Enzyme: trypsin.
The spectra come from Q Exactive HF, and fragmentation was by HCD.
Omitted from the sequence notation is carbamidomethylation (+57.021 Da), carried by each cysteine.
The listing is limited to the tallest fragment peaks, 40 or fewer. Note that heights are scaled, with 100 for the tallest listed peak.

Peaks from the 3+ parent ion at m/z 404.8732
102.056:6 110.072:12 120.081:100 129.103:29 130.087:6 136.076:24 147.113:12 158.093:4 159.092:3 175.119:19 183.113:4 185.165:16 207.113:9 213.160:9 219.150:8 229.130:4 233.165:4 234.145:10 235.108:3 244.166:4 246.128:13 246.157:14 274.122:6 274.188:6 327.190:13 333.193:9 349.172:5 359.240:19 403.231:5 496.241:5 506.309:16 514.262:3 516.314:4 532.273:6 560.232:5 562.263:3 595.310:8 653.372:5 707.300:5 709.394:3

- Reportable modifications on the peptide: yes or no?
  None.

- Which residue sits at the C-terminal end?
  The residue is arginine (R).

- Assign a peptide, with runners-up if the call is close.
  KSDDGGFFIAR (99%)

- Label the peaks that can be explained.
  175.119 y1 +R
246.157 y2 +A
359.240 y3 +I
506.309 y4 +F
653.372 y5 +F
327.190 y5++
560.232 b6
707.300 b7 +F
158.093 y1-NH3
229.130 y2-NH3
120.081 imm F